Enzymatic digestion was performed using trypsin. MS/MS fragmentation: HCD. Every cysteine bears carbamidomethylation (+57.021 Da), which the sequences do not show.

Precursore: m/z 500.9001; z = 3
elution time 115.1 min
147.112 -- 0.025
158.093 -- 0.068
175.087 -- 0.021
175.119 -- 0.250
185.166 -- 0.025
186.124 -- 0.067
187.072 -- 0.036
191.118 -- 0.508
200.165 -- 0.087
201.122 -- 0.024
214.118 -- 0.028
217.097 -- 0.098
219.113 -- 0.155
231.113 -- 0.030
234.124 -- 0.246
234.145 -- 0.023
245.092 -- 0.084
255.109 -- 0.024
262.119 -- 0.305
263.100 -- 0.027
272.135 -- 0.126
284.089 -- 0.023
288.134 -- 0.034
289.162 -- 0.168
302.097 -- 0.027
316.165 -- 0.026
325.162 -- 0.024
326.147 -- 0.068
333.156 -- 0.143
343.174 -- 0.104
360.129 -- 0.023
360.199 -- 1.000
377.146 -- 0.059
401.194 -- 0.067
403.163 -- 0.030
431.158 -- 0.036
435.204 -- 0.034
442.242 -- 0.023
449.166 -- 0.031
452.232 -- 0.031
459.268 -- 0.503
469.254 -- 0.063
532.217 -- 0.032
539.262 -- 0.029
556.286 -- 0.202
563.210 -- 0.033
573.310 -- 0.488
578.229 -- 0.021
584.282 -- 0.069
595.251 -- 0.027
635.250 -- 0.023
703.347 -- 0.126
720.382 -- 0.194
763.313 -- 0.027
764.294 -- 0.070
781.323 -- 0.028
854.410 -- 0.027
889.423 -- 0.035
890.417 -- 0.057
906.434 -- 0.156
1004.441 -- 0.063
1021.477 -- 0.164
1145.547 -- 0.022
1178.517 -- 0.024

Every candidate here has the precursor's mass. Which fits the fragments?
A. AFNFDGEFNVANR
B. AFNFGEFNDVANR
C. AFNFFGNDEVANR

(A)
Matched b and y ions per candidate: 11 for A, 7 for B and 8 for C.

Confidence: confident, 99%
Peaks accounted for: {"y1": 175.119, "y2": 289.162, "y3": 360.199, "y4": 459.268, "y5": 573.310, "y6": 720.382, "y9": 1021.477, "b2": 219.113, "b3": 333.156, "b5": 595.251, "b7": 781.323, "y1-NH3": 158.093, "y2-NH3": 272.135, "y3-NH3": 343.174, "y4-NH3": 442.242, "y5-NH3": 556.286, "y6-NH3": 703.347, "y8-NH3": 889.423, "y9-NH3": 1004.441, "b5-NH3": 578.229, "b6-NH3": 635.250, "b7-H2O": 763.313, "b7-NH3": 764.294, "a2": 191.118, "internal NV-CO": 186.124, "internal GE": 187.072, "internal NV": 214.118, "internal FN-CO": 234.124, "internal FN": 262.119, "internal FD": 263.100, "internal DGE-H2O": 284.089, "internal DGE": 302.097, "internal NFD": 377.146, "internal FDGE": 449.166}